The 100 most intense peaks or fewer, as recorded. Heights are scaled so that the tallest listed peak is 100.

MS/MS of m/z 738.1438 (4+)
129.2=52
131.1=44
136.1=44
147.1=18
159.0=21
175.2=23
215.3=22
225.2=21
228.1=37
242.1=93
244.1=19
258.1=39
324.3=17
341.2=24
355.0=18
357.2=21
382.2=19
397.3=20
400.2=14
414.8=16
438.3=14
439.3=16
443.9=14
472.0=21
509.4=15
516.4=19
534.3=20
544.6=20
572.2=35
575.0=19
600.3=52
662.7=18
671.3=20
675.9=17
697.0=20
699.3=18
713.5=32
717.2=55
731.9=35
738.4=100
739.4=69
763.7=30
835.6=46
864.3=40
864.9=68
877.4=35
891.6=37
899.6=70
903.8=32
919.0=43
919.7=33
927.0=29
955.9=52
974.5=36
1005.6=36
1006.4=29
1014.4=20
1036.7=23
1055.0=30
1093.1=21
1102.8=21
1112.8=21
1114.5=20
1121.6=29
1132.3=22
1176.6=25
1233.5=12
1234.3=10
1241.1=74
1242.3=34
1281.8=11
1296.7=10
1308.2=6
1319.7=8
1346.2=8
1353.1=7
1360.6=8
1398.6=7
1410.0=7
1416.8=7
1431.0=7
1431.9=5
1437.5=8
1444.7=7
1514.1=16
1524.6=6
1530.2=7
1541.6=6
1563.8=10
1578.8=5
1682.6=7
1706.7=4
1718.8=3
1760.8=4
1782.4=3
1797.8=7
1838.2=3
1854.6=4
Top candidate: IQVQEQDVVLQSIDRAIETIHNAAMK
Certainty: 99%
Calculated mass: 2948.5390 Da
Precursor error: +2.4 ppm
Explained intensity: 35%
Bond coverage: 16 of 25
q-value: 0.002
Residues the ladder does not order: I1-Q2, S12-I17, E18-I20, N22-A23
Annotated peaks:
  242.1 b(2)
  1241.1 y(22)++
  899.6 y(16)++
  955.9 y(17)++
  129.2 y(1)-H2O
  600.3 y(16)+++ or y(11)++
  835.6 y(15)++
  891.6 b(24)+++
  1005.6 y(18)++
  731.9 b(13)-H2O++
  903.8 y(24)+++
  1055.0 y(19)++
  1176.6 y(21)++
  341.2 b(3)
  175.2 y(3)++
  1112.8 y(20)++
  225.2 b(2)-NH3
  671.3 y(6)
  1014.4 y(9)
  534.3 y(5)
  147.1 y(1)
  324.3 b(3)-NH3
  1797.8 y(16)
  1578.8 b(14)-NH3

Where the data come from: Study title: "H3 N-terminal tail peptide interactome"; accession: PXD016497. Sample source (organism): Xenopus laevis. Sample details: material: egg extract; extract: biotinylated H3.3 N-terminal tail peptide pull-down, streptavidin beads. Enzyme: trypsin. Fragmentation: HCD; instrument: Orbitrap Fusion. MS2 resolution: low (0.5 m/z tolerance).